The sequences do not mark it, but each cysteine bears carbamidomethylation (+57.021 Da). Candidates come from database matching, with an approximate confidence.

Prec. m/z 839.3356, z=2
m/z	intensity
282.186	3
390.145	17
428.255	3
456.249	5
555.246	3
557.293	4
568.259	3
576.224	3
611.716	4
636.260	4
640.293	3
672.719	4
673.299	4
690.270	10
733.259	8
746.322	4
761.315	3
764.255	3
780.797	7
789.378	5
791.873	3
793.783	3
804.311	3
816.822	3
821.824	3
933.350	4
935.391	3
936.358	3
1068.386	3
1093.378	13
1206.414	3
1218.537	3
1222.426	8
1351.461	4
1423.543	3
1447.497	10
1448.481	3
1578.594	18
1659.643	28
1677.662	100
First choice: VLNEECDQNWY(ph)K
Confidence: almost certain
Calculated mass: 1676.6542 Da; Precursor error: +1.5 ppm; Matched intensity: 67%; Cleavages seen: 9 of 11; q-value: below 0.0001; Protein: Growth factor receptor-bound protein 2 (GRB2, P62993)
Assigned peaks:
1677.66  prec
1578.59  y11
390.15  y2
1093.38  y7
690.27  y4
1447.50  y10-H2O
1222.43  y8
733.26  y10++
780.80  y11-H2O++
456.25  b4
1351.46  y9
933.35  y6
611.72  y8++
568.26  b5-NH3
576.22  y3
1448.48  y10-NH3

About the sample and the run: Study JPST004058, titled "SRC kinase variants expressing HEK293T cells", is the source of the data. The sample material stems from Homo sapiens. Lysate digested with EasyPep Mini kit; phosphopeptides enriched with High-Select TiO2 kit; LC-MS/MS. Experimental condition: strain: HEK293T; material: cell lysate; extract: TiO2 phosphopeptide enrichment. Proteins were subjected to digestion with trypsin.